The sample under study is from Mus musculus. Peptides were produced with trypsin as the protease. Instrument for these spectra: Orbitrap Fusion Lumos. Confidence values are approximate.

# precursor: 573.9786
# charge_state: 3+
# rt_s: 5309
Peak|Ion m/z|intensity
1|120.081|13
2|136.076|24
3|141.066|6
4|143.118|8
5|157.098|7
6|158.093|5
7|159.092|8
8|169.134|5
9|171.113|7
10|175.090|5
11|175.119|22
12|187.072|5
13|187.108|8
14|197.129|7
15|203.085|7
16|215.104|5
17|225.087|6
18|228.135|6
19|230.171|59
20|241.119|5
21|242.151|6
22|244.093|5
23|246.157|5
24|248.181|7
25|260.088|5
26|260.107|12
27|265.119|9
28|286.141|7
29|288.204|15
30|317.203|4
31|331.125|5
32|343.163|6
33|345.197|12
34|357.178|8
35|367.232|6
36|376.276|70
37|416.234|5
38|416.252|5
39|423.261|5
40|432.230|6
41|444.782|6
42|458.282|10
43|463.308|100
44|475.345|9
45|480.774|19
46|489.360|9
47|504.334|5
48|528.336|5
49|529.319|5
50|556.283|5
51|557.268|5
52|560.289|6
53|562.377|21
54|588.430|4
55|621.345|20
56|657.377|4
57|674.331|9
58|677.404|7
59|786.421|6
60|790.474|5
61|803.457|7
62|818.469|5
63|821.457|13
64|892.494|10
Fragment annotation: 376.276 -> y1, 463.308 -> y2, 562.377 -> y3, 677.404 -> y4, 821.457 -> y6, 892.494 -> y7, 187.072 -> b2, 357.178 -> b4, 228.135 -> int(GVA), 242.151 -> int(GIA), 260.088 -> int(GSD), 260.107 -> int(AMG), 286.141 -> int(DIG), 331.125 -> int(AGSD), 230.171 -> cleaved tag
Top hit: ADIGVAMGIAGSDVSK(+229.16)
Probability correct: 99%
Mods: a TMT 6/10/11-plex tag on K16
Chemical formula: C70[13C]4H127N18[15N]O25S
Monoisotopic mass: 1718.9076 Da
Cleavages seen: 8 of 15
Measured neutral mass: 1718.914 Da